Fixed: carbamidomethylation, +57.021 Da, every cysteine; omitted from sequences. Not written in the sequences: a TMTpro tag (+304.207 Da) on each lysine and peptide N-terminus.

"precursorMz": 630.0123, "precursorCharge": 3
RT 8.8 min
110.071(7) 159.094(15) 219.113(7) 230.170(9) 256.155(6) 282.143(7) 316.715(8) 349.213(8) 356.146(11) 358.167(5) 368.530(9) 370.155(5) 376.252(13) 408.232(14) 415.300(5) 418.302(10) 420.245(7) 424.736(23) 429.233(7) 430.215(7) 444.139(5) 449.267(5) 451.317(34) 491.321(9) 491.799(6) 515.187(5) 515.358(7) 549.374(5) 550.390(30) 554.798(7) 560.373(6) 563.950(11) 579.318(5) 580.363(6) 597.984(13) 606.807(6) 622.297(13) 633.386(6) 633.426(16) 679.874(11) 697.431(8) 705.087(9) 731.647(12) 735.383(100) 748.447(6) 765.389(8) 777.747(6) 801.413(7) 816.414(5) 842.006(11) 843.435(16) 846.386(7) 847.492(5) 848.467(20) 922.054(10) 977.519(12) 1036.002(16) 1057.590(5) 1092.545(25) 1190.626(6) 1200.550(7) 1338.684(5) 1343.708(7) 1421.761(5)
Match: DSDIIEDVM(+15.99)VK
Est. probability: 0.99
Mods: oxidation on M9; Chemical formula: C69[13C]14H140N14[15N]4O28S; Error: -0.3 ppm; Matched intensity: 39%; Bond coverage: 9 of 10; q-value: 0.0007; Protein: Endonuclease domain-containing 1 protein (ENDOD1, O94919); Protein's organism: Homo sapiens; Neutral mass: 1887.015 Da
Annotation: 735.383 b(4) | 451.317 y(1) | 550.390 y(2) | 1092.545 b(7) | 848.467 b(5) | 633.426 y(3)-CH4SO | 622.297 b(3) | 977.519 b(6) | 349.213 y(3)^2+ | 697.431 y(3) | 429.233 SDII internal | 420.245 b(1)

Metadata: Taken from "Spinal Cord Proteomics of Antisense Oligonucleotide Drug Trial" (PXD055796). The material is from Homo sapiens. Conditions of this sample: run type: fraction series; material: spinal cord tissue; extract: high-pH reversed-phase peptide fraction; fraction: 55. The proteins were cleaved with trypsin. The instrument in this experiment was Orbitrap Astral; ions were fragmented by HCD.